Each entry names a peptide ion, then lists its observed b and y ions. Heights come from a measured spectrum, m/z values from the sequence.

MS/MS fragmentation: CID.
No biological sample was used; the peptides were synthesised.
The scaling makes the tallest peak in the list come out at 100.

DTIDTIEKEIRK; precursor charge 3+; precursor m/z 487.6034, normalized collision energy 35
pk 217.082 6 [b2]
pk 337.221 2 [y5^2]
pk 416.298 2 [y3]
pk 445.193 1 [b4]
pk 458.735 2 [b8^2]
pk 508.809 7 [y8^2]
pk 566.322 52 [y9^2]
pk 622.864 100 [y10^2]
pk 657.849 2 [b11^2]
pk 673.436 2 [y5]

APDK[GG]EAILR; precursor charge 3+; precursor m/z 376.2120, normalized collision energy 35
pk 169.097 4 [b2]
pk 175.119 8 [y1]
pk 201.147 13 [y3^2]
pk 236.666 15 [y4^2]
pk 263.635 10 [b4^2]
pk 284.124 8 [b3]
pk 288.203 91 [y2]
pk 301.187 7 [y5^2]
pk 328.156 61 [b5^2]
pk 363.674 94 [b6^2]
pk 401.287 100 [y3]
pk 420.217 38 [b7^2]
pk 422.256 13 [y6^2]
pk 472.324 79 [y4]
pk 476.759 6 [b8^2]
pk 479.769 20 [y7^2]
pk 526.262 7 [b4]
pk 528.296 22 [y8^2]
pk 601.367 5 [y5]
pk 655.305 15 [b5]
pk 726.342 12 [b6]
pk 839.426 1 [b7]

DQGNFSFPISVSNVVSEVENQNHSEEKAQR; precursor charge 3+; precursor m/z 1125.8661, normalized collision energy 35
pk 562.226 3 [b5]
pk 613.797 2 [y10^2]
pk 631.352 2 [y5]
pk 670.819 1 [y11^2]
pk 735.340 1 [y12^2]
pk 760.395 1 [y6]
pk 784.874 1 [y13^2]
pk 796.326 5 [b7]
pk 847.427 1 [y7]
pk 893.379 6 [b8]
pk 942.446 3 [y16^2]
pk 984.486 1 [y8]
pk 1006.463 2 [b9]
pk 1049.001 1 [y18^2]
pk 1092.517 12 [y19^2]
pk 1093.495 7 [b10]
pk 1098.529 2 [y9]
pk 1142.052 3 [y20^2]
pk 1185.568 13 [y21^2]
pk 1242.110 2 [y22^2]
pk 1290.636 100 [y23^2]
pk 1340.630 2 [y11]
pk 1364.170 23 [y24^2]
pk 1407.686 32 [y25^2]
pk 1481.220 9 [y26^2]
pk 1566.753 3 [y28^2]

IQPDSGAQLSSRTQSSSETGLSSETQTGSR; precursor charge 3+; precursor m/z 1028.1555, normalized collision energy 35
pk 420.220 2 [y4]
pk 649.326 3 [y6]
pk 669.320 2 [b7]
pk 778.887 9 [b15^2]
pk 797.379 11 [b8]
pk 807.366 2 [y16^2]
pk 822.403 2 [b16^2]
pk 865.401 3 [y8]
pk 865.919 2 [b17^2]
pk 871.395 2 [y17^2]
pk 910.463 1 [b9]
pk 921.919 2 [y18^2]
pk 930.440 3 [b18^2]
pk 952.433 15 [y9]
pk 980.964 2 [b19^2]
pk 997.495 2 [b10]
pk 999.970 3 [y19^2]
pk 1009.475 9 [b20^2]
pk 1043.486 3 [y20^2]
pk 1065.517 4 [y10]
pk 1087.002 3 [y21^2]
pk 1109.533 2 [b22^2]
pk 1122.539 3 [y11]
pk 1143.544 5 [y22^2]
pk 1207.573 3 [y23^2]
pk 1217.570 1 [b24^2]
pk 1223.586 3 [y12]
pk 1243.092 2 [y24^2]
pk 1268.094 1 [b25^2]
pk 1271.602 3 [y25^2]
pk 1315.118 4 [y26^2]
pk 1332.123 3 [b26^2]
pk 1352.629 1 [y13]
pk 1421.158 100 [y28^2]
pk 1439.661 1 [y14]

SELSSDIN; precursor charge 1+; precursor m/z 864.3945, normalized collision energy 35
pk 330.166 3 [b3]
pk 417.198 4 [b4]
pk 448.204 3 [y4]
pk 504.230 1 [b5]
pk 535.236 7 [y5]
pk 619.257 38 [b6]
pk 648.320 15 [y6]
pk 732.341 100 [b7]

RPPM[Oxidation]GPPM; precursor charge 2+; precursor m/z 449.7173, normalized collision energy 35
pk 247.111 23 [y2]
pk 254.161 16 [b2]
pk 278.139 2 [b5^2]
pk 326.665 30 [b6^2]
pk 344.164 26 [y3]
pk 351.214 1 [b3]
pk 375.192 100 [b7^2]
pk 401.185 19 [y4]
pk 498.249 24 [b4]
pk 548.221 1 [y5]
pk 555.271 21 [b5]
pk 645.273 15 [y6]
pk 652.324 22 [b6]